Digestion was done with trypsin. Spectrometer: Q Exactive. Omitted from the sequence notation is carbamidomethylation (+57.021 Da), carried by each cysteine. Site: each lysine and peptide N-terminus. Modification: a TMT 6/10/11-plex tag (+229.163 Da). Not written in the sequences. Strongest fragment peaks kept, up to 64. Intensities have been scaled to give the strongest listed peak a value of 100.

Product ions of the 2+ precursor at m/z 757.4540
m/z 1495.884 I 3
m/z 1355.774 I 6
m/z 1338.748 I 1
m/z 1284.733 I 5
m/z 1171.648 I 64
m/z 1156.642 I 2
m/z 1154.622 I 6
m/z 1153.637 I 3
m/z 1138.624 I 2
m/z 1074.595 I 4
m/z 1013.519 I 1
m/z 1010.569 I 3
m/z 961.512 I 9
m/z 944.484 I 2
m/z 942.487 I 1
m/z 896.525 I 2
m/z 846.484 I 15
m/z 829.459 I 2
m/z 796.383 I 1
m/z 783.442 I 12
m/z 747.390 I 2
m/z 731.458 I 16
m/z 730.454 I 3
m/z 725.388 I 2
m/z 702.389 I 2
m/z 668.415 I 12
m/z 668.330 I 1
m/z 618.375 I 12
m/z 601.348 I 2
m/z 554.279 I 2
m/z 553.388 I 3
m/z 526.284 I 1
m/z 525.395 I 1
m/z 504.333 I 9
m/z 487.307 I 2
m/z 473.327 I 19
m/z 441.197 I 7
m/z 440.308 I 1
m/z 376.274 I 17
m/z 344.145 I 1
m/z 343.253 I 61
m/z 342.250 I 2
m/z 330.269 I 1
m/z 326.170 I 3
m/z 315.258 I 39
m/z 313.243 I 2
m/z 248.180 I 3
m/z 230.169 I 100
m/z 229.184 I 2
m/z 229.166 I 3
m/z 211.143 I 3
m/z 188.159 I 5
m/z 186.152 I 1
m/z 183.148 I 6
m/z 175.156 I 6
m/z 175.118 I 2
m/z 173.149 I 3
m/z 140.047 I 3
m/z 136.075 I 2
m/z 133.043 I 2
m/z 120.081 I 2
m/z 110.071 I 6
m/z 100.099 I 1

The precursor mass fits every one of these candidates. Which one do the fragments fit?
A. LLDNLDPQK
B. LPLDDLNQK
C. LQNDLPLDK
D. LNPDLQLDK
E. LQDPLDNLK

Option B: LPLDDLNQK. For the b and y ions, the match counts are 6 for A, 16 for B, 4 for C, 4 for D and 4 for E.

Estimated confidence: 0.99
Peak annotations: 376.274 (y1), 504.333 (y2), 618.375 (y3), 731.458 (y4), 846.484 (y5), 961.512 (y6), 1074.595 (y7), 1171.648 (y8), 343.253 (b1), 440.308 (b2), 553.388 (b3), 668.415 (b4), 783.442 (b5), 896.525 (b6), 1010.569 (b7), 1138.624 (b8), 487.307 (y2-NH3), 601.348 (y3-NH3), 829.459 (y5-NH3), 944.484 (y6-NH3), 1153.637 (y8-H2O), 1154.622 (y8-NH3), 315.258 (a1), 525.395 (a3), 183.148 (int PL-CO), 211.143 (int PL), 326.170 (int PLD), 344.145 (int LDD), 441.197 (int PLDD), 554.279 (int PLDDL), 230.169 (cleaved tag)